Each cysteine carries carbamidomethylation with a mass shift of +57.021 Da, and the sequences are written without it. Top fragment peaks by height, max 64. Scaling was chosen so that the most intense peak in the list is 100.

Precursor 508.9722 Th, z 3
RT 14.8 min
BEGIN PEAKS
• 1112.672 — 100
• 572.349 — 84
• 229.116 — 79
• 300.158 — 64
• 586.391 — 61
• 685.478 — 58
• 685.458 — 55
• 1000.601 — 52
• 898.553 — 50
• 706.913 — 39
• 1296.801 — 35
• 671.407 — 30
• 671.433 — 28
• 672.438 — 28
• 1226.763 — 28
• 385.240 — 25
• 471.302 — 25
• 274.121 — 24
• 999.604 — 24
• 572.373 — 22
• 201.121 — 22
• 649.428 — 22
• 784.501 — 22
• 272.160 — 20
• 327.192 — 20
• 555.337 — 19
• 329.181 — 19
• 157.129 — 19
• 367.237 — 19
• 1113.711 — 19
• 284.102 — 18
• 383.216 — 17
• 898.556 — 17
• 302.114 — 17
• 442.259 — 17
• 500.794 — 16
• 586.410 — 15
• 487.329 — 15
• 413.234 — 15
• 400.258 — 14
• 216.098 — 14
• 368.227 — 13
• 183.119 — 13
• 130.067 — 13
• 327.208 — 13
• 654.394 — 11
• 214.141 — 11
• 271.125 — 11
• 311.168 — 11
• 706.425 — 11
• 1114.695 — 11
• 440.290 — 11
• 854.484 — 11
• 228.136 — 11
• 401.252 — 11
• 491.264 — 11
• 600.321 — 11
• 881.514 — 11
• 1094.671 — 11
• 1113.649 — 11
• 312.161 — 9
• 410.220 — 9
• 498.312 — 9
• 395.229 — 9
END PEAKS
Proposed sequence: LDAILTNLVTAKPR
Match probability: 0.99
Modified residues: none; Molecular formula: C68H121N19O20; Calculated mass: 1523.9035 Da; Precursor error: -5.7 ppm; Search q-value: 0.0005; Order not shown by the fragments: A11-R14
Fragment matches: 201.121 a2, 216.098 internal TN, 229.116 b2, 272.160 a3, 300.158 b3, 311.168 internal LTN-H2O, 327.208 y6-H2O++, 329.181 internal LTN, 385.240 a4, 395.229 b4-H2O, 413.234 b4, 471.302 y4, 572.349 y5, 654.394 y6-NH3, 671.433 y6, 706.425 y13++, 784.501 y7, 854.484 b8, 881.514 y8-NH3, 898.553 y8, 999.604 y9, 1094.671 y10-H2O, 1112.672 y10, 1296.801 y12

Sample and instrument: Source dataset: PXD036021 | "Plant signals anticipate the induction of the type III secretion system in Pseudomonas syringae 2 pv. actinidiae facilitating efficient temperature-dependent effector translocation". Species: Pseudomonas syringae. Sample details: material: culture supernatant (secretome); medium: hrp-inducing minimal medium (HIM). For digestion, trypsin was used. Instrument used: TripleTOF 5600.